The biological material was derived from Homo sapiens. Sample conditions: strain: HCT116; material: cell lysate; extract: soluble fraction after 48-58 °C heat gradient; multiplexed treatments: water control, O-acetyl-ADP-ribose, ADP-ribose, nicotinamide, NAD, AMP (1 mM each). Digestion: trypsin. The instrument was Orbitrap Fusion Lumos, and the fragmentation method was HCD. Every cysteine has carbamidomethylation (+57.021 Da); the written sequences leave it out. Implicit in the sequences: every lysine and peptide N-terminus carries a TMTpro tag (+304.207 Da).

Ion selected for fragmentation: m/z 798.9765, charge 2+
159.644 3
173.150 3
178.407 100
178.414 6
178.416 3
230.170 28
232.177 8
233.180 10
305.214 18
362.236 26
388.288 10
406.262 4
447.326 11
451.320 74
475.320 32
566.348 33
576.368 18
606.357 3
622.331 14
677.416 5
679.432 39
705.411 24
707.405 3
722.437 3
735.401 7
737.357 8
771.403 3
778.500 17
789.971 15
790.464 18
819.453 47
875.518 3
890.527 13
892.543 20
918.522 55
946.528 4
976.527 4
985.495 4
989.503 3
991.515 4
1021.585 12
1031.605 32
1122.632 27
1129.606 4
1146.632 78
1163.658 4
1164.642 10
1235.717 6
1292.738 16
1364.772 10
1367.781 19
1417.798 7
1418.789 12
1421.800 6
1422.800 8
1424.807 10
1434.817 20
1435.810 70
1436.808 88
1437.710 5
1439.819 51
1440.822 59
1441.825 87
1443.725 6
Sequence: GITENVLDK (confidence 99%)
Mods: only the fixed ones | Monoisotopic mass: 1595.9380 Da | Precursor error: +0.3 ppm | Matched intensity: 46% | Bond coverage: 8 of 8 | Protein match: N-acetyltaurine hydrolase (PTER, Q96BW5) | Protein positions: 328-336 | Protein's organism: Homo sapiens | Measured neutral mass: 1595.938 Da | Order not fixed by the main ion series: none
Marked peaks:
ion	m/z
cleaved tag	305.214
b1	362.236
a2	447.326
y1	451.320
b2	475.320
y2	566.348
b3	576.368
a4	677.416
y3	679.432
b4	705.411
y4	778.500
parent-18^2	789.971
parent-17^2	790.464
b5	819.453
y5-17	875.518
a6	890.527
y5	892.543
b6	918.522
y6	1021.585
b7	1031.605
y7	1122.632
b8-17	1129.606
b8	1146.632
y8	1235.717